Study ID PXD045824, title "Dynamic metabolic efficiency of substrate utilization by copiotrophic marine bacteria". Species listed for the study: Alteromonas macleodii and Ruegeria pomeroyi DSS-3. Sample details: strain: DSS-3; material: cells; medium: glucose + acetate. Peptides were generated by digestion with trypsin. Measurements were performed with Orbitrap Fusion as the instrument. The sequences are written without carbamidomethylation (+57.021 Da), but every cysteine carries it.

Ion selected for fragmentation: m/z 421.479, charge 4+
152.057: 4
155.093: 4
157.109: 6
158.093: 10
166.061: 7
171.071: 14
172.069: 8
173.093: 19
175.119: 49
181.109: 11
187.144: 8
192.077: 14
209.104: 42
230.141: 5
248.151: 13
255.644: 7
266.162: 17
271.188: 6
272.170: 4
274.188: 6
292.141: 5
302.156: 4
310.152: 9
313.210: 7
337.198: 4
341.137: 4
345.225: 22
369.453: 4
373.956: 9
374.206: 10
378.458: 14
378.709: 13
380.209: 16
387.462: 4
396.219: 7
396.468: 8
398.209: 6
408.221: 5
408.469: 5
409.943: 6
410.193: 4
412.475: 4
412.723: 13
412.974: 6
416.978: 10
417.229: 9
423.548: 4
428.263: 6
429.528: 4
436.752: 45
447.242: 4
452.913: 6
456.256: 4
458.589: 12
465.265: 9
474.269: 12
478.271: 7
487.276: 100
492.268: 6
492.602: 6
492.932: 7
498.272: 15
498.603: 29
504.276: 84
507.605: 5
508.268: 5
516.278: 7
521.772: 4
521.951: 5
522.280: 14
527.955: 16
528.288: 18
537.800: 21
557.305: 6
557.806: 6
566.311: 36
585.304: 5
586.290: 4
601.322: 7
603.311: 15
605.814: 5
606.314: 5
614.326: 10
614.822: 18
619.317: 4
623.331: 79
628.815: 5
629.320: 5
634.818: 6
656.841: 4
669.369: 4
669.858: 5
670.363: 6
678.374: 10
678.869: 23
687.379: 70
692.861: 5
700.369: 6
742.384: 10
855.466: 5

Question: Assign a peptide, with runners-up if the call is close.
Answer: TAHKNGTTLREEAVR, near certain

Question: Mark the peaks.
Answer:
* 157.109 = y1-H2O
* 158.093 = y1-NH3
* 173.093 = b2
* 175.119 = y1
* 181.109 = internal-AH-CO
* 209.104 = internal-AH
* 266.162 = internal-HK
* 274.188 = y2
* 292.141 = b3-H2O
* 302.156 = y5^2+
* 310.152 = b3
* 337.198 = internal-AHK
* 345.225 = y3
* 378.458 = y13^4+
* 378.709 = y13^4+ isotope
* 380.209 = y6^2+
* 396.219 = y14^4+
* 396.468 = y14^4+ isotope
* 416.978 = parent-H2O^4+
* 417.229 = parent-H2O^4+ isotope
* 436.752 = y7^2+
* 456.256 = y4-H2O
* 458.589 = y12^3+
* 474.269 = y4
* 478.271 = y8-H2O^2+
* 487.276 = y8^2+
* 504.276 = y13^3+
* 527.955 = y14^3+
* 528.288 = y14^3+ isotope
* 537.800 = y9^2+
* 557.305 = y10-H2O^2+
* 557.806 = y10-H2O^2+ isotope
* 566.311 = y10^2+
* 585.304 = y5-H2O
* 586.290 = y5-NH3
* 603.311 = y5
* 614.326 = y11-H2O^2+
* 614.822 = y11-NH3^2+
* 623.331 = y11^2+
* 678.374 = y12-H2O^2+
* 678.869 = y12-NH3^2+
* 687.379 = y12^2+
* 742.384 = y6-NH3
* 855.466 = y7-NH3